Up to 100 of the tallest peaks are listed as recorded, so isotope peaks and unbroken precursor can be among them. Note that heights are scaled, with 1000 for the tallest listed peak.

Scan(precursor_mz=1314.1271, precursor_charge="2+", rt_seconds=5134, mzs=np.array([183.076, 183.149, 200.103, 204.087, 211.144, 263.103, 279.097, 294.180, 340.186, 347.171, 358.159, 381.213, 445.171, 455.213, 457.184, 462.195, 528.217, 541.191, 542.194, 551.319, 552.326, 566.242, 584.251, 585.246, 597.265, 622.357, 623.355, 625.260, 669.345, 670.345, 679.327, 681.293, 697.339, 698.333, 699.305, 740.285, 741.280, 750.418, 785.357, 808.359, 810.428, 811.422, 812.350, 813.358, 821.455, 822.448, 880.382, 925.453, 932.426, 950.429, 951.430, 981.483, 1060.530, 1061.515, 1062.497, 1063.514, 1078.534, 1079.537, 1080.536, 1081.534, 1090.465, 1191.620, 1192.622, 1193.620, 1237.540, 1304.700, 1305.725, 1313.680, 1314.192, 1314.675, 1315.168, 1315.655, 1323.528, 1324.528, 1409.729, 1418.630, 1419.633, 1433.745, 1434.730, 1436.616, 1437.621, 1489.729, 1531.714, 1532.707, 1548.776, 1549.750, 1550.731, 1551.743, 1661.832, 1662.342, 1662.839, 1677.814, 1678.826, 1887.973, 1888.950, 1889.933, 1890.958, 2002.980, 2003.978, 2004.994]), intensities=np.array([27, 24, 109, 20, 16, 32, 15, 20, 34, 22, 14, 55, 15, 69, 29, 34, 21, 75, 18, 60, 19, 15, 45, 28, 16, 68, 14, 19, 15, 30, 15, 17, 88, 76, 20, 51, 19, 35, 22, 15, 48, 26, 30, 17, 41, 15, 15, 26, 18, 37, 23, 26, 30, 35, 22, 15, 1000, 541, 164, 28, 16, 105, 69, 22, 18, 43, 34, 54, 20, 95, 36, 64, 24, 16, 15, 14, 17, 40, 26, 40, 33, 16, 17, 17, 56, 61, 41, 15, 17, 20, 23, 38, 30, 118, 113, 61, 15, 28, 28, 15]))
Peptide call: AQFDYDPLEDELIPC(cam)AQAGISFK (secure, 99%)
Modified residues: carbamidomethylation on C15
Molecular formula: C118H175N27O39S
Calculated monoisotopic mass: 2626.2261 Da
Mass error: +5.1 ppm
Matched intensity: 74%
Bonds covered: 18 of 22
Assignments: b(2)-NH3 = 183.076, int(PL-CO) = 183.149, b(2) = 200.103, int(PL) = 211.144, int(FD) = 263.103, int(DY) = 279.097, y(2) = 294.180, int(PLE) = 340.186, b(3) = 347.171, int(LED) = 358.159, y(3) = 381.213, b(4)-NH3 = 445.171, int(DPLE) = 455.213, int(PC(cam)AQ) = 457.184, b(4) = 462.195, int(FDYD) = 541.191, int(FDYD) isotope = 542.194, y(5) = 551.319, y(5) isotope = 552.326, int(PC(cam)AQAG) = 585.246, a(5) = 597.265, y(6) = 622.357, y(6) isotope = 623.355, b(5) = 625.260, int(PLEDEL) = 697.339, b(6) = 740.285, y(7) = 750.418, y(8) = 821.455, b(8)-H2O = 932.426, b(8) = 950.429, b(8) isotope = 951.430, y(9) = 981.483, y(10)-H2O = 1060.530, y(10)-NH3 = 1061.515, y(10) = 1078.534, y(10) isotope = 1079.537, y(10) 2nd isotope = 1080.536, y(10) 3rd isotope = 1081.534, y(11) = 1191.620, y(11) isotope = 1192.622, y(11) 2nd isotope = 1193.620, y(12) = 1304.700, b(11) = 1323.528, b(11) isotope = 1324.528, b(12)-H2O = 1418.630, b(12)-H2O isotope = 1419.633, y(13) = 1433.745, b(12) = 1436.616, b(12) isotope = 1437.621, b(13)-H2O = 1531.714, b(13)-H2O isotope = 1532.707, y(14) = 1548.776, y(15) = 1677.814, y(15) isotope = 1678.826, y(17) = 1887.973, y(18) = 2002.980, y(18) isotope = 2003.978, y(18) 2nd isotope = 2004.994

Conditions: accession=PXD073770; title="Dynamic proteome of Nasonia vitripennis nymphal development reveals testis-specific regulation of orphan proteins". Sampled organism(s): Nasonia vitripennis. Digestion of the proteins employed trypsin. Instrument | Q Exactive HF.